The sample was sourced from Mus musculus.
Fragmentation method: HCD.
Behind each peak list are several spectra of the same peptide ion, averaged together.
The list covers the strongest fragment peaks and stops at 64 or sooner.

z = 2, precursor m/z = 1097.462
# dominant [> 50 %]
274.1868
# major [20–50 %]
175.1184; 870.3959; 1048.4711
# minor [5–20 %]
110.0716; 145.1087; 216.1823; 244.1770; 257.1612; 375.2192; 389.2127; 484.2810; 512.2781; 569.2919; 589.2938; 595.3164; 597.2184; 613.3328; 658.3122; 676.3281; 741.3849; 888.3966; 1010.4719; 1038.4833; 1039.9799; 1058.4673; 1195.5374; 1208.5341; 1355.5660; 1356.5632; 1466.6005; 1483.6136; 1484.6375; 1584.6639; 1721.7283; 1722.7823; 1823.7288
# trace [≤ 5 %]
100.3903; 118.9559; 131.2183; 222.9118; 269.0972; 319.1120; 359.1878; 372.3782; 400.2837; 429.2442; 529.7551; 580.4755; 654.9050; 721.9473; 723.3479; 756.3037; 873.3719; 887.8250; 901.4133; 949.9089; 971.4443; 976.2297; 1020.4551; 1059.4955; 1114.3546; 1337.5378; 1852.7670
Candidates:
1) [+144.1021]-VMHTQC[+57.0215]HSTPDS[+79.9663]AEDVR, 65%
2) [+144.1021]-VMHTQC[+57.0215]HST[+79.9663]PDSAEDVR, 30%
Ions assigned for the first candidate:
H immonium 110.0716
cleaved tag 145.1087
y1 175.1184
a1 216.1823
b1 244.1770
y2-NH3 257.1612
y2 274.1868
b2 375.2192
y3 389.2127
a3 484.2810
b3 512.2781
y5 589.2938
b4-H2O 595.3164
b4 613.3328
y6-H3PO4 658.3122
b5 741.3849
y6 756.3037
y8-H3PO4 870.3959
b6 901.4133
y9-H3PO4 971.4443
a7 1010.4719
b7-H2O 1020.4551
b7 1038.4833
precursor-H3PO4²⁺ 1048.4711
y10-H3PO4 1058.4673
y11-H3PO4 1195.5374
b9-H2O 1208.5341
y12-H3PO4 1355.5660
y12-H3PO4 13C 1356.5632
y13-H3PO4 1483.6136
y13-H3PO4 13C 1484.6375
y14-H3PO4 1584.6639
y15-H3PO4 1721.7283
y16-H3PO4 1852.7670